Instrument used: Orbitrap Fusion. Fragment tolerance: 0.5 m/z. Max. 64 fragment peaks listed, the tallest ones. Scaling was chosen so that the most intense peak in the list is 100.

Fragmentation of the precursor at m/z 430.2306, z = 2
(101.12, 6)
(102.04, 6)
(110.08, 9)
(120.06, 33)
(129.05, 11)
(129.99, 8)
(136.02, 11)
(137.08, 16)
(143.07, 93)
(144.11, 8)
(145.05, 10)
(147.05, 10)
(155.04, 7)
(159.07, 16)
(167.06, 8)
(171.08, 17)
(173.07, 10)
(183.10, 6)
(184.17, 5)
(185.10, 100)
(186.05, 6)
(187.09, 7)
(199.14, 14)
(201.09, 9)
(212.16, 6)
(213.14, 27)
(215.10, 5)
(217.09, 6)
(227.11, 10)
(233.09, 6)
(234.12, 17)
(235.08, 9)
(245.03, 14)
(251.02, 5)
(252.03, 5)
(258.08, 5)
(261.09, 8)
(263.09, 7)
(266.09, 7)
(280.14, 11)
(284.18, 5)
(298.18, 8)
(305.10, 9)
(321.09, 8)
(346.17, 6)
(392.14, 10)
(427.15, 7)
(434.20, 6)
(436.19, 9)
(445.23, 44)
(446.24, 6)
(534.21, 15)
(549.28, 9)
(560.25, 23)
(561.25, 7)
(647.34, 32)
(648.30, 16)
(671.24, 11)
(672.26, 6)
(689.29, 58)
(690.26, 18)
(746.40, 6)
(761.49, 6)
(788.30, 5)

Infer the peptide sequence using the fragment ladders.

In neutral form, the 2+ precursor at m/z 430.2306 has a mass of 858.447 Da.

For the y series, read from the C-terminus and start from water plus a proton (19.018):
y? 185.10: +166.08 = an unread stretch
y? 298.18: +113.08 = L/I
y? 445.23: +147.05 = F
y? 560.25: +115.02 = D
y? 689.29: +129.04 = E
y? 788.30: +99.01 = V
Gap between the last y ion and the whole peptide (MH+): 71.15 = A

From these steps alone: AVEDFL{166.08}. Leu and Ile weigh the same, so both are written L.

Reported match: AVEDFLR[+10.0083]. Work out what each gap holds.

166.08 = R[+10.0083] (calculated 166.109)
Peptide mass: 858.447 Da (calculated).

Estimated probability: 99%
Assigned peaks: y(1) +R[+10.0083] = 185.10 | y(2) +L = 298.18 | y(3) +F = 445.23 | y(4) +D = 560.25 | y(5) +E = 689.29 | y(6) +V = 788.30 | b(2) +AV = 171.08 | y(1)-H2O = 167.06 | y(2)-H2O = 280.14 | y(3)-H2O = 427.15 | a(2) = 143.07 | a(5) = 534.21 | a(6) = 647.34 | immonium F = 120.06 | y(3)+i = 446.24 | y(4)+i = 561.25 | y(5)+i = 690.26